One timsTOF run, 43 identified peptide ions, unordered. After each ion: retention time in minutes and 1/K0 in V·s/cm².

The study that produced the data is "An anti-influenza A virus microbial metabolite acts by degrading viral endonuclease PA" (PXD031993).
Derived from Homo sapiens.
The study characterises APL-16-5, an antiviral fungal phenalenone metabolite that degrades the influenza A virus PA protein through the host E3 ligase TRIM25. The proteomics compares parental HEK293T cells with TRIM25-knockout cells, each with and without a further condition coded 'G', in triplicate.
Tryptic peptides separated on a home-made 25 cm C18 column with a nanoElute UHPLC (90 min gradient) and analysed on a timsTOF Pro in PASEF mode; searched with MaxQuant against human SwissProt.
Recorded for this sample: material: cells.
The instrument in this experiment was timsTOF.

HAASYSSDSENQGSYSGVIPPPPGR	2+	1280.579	34.3	1.295
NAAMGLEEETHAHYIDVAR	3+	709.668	38.4	0.960
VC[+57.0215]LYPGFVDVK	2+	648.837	62.0	0.958
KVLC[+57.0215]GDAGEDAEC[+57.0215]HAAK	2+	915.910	8.5	1.103
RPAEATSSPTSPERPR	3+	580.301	7.5	0.881
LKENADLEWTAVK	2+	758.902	38.3	1.037
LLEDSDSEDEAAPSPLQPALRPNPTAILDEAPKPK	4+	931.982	66.9	1.082
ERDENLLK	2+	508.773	12.2	0.866
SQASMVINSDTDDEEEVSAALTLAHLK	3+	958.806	76.8	1.180
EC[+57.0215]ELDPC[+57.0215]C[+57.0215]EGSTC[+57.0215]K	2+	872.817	19.2	1.077
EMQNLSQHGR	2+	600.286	7.8	0.913
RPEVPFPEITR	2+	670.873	45.0	0.977
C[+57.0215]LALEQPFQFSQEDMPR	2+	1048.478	71.6	1.206
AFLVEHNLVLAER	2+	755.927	51.5	1.073
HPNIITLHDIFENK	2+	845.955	55.0	1.128
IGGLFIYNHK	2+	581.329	41.7	0.942
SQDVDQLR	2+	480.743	12.5	0.831
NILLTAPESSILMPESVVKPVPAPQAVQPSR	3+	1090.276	78.5	1.133
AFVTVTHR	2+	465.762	15.3	0.829
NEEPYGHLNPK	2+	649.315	14.6	0.982
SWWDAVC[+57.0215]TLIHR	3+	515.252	82.8	0.800
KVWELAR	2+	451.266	23.5	0.812
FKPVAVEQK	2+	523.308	14.2	0.882
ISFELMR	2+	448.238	53.7	0.792
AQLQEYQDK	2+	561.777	11.8	0.896
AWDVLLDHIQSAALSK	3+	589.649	73.1	0.838
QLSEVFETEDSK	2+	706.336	35.8	0.997
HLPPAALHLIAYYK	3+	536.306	53.7	0.901
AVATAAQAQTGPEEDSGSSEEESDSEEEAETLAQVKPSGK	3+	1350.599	41.3	1.221
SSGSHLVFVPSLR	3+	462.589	49.6	0.780
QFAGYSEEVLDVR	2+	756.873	52.7	1.039
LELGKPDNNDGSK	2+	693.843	13.0	0.962
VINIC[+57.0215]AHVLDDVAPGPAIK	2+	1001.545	61.5	1.244
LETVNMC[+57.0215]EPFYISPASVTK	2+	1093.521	71.8	1.243
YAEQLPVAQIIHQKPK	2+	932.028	43.0	1.170
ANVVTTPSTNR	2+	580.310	12.9	0.890
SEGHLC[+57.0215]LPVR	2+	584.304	28.8	0.902
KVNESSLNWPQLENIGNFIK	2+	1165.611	78.6	1.299
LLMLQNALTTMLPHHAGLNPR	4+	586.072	74.8	0.905
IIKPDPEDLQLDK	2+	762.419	41.7	1.037
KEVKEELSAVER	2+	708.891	13.9	0.989
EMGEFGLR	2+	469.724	37.9	0.815
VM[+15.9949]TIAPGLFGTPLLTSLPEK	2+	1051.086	84.5	1.285